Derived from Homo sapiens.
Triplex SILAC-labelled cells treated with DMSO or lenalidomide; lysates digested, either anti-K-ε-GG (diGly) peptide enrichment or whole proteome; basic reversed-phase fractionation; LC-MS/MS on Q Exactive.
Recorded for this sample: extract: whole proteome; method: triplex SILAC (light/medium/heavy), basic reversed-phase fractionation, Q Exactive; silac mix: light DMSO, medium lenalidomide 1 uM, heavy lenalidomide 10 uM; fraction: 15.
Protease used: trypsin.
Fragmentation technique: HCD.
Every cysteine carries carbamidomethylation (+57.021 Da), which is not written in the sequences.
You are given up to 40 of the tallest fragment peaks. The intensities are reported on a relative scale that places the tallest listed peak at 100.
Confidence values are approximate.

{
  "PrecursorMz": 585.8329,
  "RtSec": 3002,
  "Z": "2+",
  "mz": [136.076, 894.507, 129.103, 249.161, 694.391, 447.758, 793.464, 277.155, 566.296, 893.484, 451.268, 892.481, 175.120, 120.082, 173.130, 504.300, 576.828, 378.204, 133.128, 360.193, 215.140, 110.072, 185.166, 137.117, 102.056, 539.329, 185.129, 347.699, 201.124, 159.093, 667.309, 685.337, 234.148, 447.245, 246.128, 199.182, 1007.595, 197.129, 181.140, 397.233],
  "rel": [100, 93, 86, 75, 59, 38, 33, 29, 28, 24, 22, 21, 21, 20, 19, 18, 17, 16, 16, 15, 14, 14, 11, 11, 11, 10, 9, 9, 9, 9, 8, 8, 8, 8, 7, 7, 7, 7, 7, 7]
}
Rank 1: YLTVKDYLR
Confidence in the match: 99%
Formula: C55H87N13O15
Monoisotopic mass: 1169.6445 Da
Matched intensity: 68%
Protein: ATPase family AAA domain-containing protein 2 (ATAD2, Q6PL18)
Protein positions: 1043-1051
Organism: Homo sapiens
Precursor neutral mass: 1169.651 Da
Stretches of unproven order: Y7-L8
Peak labels: 136.076 (immonium Y), 173.130 (internal-TV-CO), 175.120 (y1), 197.129 (internal-LT-H2O), 201.124 (internal-TV), 215.140 (internal-LT), 249.161 (a2), 277.155 (b2), 347.699 (y5²⁺), 360.193 (b3-H2O), 378.204 (b3), 397.233 (y6²⁺), 447.758 (y7²⁺), 451.268 (y3), 504.300 (y8²⁺), 566.296 (y4), 576.828 (prec-H2O²⁺), 694.391 (y5), 793.464 (y6), 894.507 (y7), 1007.595 (y8)